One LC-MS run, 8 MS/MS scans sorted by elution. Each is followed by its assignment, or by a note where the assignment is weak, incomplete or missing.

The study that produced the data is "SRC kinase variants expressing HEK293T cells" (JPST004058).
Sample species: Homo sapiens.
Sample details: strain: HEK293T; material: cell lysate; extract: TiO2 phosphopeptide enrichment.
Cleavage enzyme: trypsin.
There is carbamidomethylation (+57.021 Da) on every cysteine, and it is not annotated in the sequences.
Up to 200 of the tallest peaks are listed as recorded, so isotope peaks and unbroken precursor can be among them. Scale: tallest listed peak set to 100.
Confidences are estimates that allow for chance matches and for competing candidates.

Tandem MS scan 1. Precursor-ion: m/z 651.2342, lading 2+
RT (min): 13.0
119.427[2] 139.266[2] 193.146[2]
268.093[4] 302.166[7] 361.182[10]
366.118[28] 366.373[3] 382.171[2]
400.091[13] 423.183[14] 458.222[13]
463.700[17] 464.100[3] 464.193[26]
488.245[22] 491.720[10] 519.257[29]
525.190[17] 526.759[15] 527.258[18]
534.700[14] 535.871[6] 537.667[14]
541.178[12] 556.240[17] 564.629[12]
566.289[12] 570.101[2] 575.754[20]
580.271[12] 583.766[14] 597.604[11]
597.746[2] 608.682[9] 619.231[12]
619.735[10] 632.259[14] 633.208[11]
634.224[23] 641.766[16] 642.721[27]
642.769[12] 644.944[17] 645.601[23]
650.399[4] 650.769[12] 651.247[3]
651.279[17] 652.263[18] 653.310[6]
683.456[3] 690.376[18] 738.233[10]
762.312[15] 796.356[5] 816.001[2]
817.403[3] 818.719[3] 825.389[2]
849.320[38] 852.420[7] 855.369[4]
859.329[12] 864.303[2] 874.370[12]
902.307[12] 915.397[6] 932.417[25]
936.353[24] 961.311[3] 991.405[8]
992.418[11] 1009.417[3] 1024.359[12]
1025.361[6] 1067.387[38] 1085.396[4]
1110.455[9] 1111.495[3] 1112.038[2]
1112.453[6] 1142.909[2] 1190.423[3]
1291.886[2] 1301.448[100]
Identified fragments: 361.182 is y3 +ADR; 519.257 is y5 +SA; 849.320 is y7 +SY(ph); 936.353 is y8 +S; 1067.387 is y9 +M; 366.118 is b3 +SM(ox)M; 525.190 is y9-H2O++; 619.231 is precursor-CH4SO++; 642.721 is precursor-NH3++; 619.735 is precursor-CH4SO++ 13C
Possible sequences:
- SM(ox)MSSY(ph)SAADR (prob. 98%)

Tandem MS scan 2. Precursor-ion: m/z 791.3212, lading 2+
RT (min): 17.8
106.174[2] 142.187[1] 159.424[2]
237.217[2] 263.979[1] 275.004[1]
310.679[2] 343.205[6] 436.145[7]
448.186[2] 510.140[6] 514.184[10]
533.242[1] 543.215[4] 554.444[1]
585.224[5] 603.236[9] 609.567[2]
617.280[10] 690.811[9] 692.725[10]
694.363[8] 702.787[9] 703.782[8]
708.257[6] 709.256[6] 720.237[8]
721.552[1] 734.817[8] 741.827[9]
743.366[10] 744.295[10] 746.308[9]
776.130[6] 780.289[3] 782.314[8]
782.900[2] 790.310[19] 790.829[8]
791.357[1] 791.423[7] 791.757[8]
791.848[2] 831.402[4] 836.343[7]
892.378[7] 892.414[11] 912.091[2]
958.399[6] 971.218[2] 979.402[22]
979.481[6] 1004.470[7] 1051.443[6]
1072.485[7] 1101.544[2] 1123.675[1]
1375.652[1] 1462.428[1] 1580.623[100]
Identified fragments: 708.257 is y6; 892.378 is y8 +AL; 979.402 is y9 +S; 603.236 is b6; 514.184 is b5-H2O; 585.224 is b6-H2O; 782.314 is precursor-H2O++
Possible sequences:
- EASEDASALGSSSY(ph)K (prob. 50%)

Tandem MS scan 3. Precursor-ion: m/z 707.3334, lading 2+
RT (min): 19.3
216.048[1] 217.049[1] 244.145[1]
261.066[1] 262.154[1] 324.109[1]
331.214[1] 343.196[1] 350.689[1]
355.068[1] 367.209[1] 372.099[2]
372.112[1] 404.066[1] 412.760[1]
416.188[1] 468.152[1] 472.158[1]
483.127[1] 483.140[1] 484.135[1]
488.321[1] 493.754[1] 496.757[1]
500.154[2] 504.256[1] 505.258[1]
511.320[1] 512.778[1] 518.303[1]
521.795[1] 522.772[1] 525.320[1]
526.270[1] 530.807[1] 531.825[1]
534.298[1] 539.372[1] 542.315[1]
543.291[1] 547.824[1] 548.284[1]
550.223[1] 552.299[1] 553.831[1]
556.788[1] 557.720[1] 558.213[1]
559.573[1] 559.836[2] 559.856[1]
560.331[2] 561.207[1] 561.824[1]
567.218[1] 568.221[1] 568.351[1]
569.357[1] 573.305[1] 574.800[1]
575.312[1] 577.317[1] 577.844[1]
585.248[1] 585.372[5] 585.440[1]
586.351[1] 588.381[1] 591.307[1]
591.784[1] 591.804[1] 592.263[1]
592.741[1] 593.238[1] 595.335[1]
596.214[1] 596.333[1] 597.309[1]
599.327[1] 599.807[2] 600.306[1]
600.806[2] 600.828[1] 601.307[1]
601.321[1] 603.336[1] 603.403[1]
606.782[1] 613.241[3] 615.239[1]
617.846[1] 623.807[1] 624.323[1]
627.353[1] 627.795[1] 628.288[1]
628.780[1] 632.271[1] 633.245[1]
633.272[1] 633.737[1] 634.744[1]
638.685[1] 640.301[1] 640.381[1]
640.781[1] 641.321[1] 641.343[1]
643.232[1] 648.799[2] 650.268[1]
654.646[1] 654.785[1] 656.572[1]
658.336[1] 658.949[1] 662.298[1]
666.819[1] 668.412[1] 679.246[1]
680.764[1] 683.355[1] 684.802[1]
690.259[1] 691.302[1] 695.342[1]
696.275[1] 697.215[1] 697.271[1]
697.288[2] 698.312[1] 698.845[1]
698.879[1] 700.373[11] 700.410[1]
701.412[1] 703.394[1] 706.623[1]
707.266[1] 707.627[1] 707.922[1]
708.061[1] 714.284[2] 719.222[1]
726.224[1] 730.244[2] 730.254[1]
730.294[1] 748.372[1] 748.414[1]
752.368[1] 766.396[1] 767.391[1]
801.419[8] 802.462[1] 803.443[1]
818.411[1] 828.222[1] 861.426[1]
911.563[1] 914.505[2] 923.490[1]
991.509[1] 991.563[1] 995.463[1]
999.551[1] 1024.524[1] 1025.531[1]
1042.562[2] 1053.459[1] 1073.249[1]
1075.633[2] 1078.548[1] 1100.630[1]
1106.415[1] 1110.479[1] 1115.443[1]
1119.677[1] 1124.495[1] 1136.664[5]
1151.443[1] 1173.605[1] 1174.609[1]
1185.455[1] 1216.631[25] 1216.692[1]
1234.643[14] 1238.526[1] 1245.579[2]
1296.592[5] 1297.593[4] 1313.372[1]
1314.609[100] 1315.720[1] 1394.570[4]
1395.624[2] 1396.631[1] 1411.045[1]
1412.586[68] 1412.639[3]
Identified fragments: 262.154 is y2 +SR; 504.256 is y4 +NQ; 700.373 is y6 +PV; 350.689 is y6++; 801.419 is y7 +T; 914.505 is y8 +I; 1042.562 is y9 +Q; 372.099 is b2 +Y(ph)Q; 500.154 is b3 +Q; 613.241 is b4 +I; 714.284 is b5 +T; 683.355 is y6-NH3; 1025.531 is y9-NH3; 512.778 is y9-H2O++; 355.068 is b2-NH3; 483.127 is b3-NH3; 596.214 is b4-NH3; 696.275 is b5-H2O; 472.158 is a3; 658.336 is precursor-H3PO4++; 484.135 is b3-NH3 13C; 505.258 is y4 13C
Possible sequences:
- Y(ph)QQITPVNQSR (prob. 85%)

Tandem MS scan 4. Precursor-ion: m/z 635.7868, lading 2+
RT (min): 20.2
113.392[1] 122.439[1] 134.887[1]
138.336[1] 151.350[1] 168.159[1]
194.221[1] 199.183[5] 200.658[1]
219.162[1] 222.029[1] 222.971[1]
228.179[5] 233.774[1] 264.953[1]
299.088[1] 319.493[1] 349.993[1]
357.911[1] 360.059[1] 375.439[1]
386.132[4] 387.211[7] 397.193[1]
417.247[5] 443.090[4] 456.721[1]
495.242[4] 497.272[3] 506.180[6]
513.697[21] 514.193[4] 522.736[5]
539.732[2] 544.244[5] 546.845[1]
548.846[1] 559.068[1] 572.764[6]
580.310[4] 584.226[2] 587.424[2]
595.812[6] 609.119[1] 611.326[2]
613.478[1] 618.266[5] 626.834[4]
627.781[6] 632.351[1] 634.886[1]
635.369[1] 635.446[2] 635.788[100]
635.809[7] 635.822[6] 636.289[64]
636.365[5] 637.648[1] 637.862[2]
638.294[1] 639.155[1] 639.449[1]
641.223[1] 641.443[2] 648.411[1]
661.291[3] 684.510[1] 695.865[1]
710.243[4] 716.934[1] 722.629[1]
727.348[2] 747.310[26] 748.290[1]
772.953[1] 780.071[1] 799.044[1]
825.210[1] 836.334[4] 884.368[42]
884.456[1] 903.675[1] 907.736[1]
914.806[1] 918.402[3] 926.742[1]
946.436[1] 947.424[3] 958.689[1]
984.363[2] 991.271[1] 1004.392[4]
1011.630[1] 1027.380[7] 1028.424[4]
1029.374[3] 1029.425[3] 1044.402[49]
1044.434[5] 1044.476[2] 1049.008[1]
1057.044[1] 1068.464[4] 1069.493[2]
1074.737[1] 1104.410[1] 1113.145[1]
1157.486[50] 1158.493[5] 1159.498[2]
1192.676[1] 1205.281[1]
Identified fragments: 417.247 is y3 +LER; 747.310 is y5 +SY(ph); 884.368 is y6 +H; 1044.402 is y7 +C; 1157.486 is y8 +I; 387.211 is b3 +IIC; 1027.380 is y7-NH3; 513.697 is y7-H2O++; 539.732 is b8-H2O++; 199.183 is a2; 635.788 is precursor++; 636.289 is precursor++ 13C; 1158.493 is y8 13C; 1159.498 is y8 13C2
Possible sequences:
- IICHSY(ph)LER (prob. 98%)

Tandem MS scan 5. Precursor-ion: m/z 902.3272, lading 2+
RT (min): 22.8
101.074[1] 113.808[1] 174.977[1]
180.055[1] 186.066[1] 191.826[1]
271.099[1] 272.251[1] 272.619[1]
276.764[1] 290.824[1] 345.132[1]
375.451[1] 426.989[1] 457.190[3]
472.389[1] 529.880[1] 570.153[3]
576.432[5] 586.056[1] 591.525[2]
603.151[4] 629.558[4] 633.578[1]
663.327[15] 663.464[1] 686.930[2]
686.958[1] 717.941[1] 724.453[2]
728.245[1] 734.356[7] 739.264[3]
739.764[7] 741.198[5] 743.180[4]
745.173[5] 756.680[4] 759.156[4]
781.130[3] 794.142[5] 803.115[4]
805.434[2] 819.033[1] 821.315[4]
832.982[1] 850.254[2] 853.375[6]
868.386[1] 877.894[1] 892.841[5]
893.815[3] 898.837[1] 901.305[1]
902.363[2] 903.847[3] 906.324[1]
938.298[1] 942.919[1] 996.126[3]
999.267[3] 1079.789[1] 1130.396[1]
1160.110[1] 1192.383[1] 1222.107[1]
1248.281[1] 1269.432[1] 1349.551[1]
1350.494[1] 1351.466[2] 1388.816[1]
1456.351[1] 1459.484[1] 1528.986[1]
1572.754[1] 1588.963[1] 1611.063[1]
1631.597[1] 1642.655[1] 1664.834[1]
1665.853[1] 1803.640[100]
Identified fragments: 663.327 is y7; 734.356 is y8 +A; 739.264 is y13++; 999.267 is b6; 1459.484 is y13-H2O; 893.815 is precursor-NH3++; 1803.640 is precursor
Possible sequences:
- YYEGY(ph)Y(ph)AAGPGYGGR (prob. 80%)

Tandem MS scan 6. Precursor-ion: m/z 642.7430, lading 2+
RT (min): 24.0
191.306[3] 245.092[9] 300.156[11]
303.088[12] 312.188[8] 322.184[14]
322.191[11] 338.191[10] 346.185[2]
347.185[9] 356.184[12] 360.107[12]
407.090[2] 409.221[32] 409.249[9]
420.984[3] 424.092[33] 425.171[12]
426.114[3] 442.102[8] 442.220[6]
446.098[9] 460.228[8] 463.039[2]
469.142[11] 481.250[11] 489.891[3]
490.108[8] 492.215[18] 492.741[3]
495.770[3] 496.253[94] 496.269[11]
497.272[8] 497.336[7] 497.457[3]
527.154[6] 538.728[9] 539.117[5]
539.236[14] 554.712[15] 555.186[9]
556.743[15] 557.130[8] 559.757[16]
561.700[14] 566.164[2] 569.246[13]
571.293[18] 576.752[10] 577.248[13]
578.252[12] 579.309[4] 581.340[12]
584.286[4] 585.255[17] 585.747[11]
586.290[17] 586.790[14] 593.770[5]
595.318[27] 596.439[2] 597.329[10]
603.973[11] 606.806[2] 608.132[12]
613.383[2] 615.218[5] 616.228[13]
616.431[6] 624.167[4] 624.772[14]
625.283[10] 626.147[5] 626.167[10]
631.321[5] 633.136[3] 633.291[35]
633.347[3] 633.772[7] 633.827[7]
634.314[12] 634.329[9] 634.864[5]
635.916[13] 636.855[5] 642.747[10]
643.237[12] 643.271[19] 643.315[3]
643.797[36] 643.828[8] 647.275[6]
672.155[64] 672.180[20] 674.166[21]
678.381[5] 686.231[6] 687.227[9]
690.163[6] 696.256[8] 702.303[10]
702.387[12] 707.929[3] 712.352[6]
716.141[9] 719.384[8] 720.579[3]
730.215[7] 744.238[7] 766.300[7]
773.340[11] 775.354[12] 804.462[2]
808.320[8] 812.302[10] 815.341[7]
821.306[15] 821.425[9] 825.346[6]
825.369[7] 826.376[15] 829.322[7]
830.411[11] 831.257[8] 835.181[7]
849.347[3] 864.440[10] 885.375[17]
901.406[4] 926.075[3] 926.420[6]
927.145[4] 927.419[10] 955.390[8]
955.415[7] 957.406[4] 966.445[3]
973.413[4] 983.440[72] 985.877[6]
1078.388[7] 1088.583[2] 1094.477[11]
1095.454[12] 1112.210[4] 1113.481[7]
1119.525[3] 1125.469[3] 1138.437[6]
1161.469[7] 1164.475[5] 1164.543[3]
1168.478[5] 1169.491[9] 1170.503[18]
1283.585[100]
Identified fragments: 322.184 is y2 +FR; 409.221 is y3 +S; 496.253 is y4 +S; 595.318 is y5 +V; 825.369 is y7 +DD; 690.163 is b5; 442.102 is b3-H2O; 557.130 is b4-H2O; 672.155 is b5-H2O
Possible sequences:
- ESY(ph)DDVSSFR (prob. 85%)
- ES(ph)YDDVSSFR (prob. 10%)
Too few site-determining ions to place the modification firmly.

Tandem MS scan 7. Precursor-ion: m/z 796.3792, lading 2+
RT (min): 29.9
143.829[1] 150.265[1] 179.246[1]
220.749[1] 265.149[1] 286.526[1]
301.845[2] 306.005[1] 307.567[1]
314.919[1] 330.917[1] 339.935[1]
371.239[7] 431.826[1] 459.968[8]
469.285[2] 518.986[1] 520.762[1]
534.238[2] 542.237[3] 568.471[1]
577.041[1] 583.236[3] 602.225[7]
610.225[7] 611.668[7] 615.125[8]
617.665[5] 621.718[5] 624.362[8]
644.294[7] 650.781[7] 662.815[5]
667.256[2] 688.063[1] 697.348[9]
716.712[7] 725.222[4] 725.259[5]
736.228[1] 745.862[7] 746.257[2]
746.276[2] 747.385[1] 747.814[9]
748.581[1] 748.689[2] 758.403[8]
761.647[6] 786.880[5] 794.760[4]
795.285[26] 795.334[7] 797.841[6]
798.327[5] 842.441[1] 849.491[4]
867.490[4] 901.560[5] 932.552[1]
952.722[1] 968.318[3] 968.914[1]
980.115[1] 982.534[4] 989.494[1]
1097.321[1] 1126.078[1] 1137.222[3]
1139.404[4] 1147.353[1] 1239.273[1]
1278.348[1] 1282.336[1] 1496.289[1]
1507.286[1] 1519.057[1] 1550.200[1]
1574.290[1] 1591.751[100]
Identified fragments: 371.239 is y3 +PVR; 867.490 is y8; 982.534 is y9 +D; 745.862 is y13++; 610.225 is b5; 725.259 is b6 +D; 849.491 is y8-H2O; 747.385 is precursor-H3PO4++; 1591.751 is precursor
Possible sequences:
- TPPY(ph)ADPSLQAPVR (prob. 90%)

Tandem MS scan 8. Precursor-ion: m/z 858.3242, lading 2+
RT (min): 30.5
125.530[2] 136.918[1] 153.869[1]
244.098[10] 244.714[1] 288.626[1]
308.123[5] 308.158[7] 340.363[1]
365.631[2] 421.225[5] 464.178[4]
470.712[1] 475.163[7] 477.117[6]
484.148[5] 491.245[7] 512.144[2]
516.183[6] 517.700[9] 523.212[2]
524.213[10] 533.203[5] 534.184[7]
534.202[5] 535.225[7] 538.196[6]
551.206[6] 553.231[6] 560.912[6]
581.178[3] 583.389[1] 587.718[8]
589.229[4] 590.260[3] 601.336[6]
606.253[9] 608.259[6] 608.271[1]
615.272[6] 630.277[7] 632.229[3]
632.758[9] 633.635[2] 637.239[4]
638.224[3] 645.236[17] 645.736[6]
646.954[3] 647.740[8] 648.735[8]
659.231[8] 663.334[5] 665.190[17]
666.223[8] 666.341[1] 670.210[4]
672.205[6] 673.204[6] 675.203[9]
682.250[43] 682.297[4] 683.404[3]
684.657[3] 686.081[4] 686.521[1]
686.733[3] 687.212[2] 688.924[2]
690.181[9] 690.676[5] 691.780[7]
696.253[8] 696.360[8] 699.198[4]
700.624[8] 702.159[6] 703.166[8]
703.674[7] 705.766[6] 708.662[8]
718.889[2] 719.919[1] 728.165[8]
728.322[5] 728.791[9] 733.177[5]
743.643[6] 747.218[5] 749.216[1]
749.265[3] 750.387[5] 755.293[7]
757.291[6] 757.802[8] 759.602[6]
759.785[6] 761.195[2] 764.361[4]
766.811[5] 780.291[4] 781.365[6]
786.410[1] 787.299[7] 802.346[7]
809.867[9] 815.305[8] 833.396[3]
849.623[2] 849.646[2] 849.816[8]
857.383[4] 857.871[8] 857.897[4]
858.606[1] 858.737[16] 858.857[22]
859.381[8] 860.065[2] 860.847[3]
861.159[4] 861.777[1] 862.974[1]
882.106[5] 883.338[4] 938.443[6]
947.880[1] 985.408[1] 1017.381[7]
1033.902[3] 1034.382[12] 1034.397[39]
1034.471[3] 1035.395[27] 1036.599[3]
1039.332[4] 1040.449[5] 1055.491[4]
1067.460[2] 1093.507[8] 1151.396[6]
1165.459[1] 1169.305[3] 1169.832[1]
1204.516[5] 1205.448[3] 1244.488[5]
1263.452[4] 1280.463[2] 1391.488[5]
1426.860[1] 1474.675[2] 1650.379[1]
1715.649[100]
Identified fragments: 1034.397 is y7; 517.700 is y7++; 1280.463 is y9 +DM; 308.123 is b3 +SGY; 551.206 is b5 +QD; 682.250 is b6 +M; 1017.381 is y7-NH3; 1263.452 is y9-NH3; 632.229 is y9-NH3++; 1391.488 is y10-NH3; 696.253 is y10-NH3++; 533.203 is b5-H2O; 534.184 is b5-NH3; 523.212 is a5; 849.816 is precursor-NH3++; 1035.395 is y7 13C
Possible sequences:
- SGYQDMPEY(ph)ENFR (prob. 90%)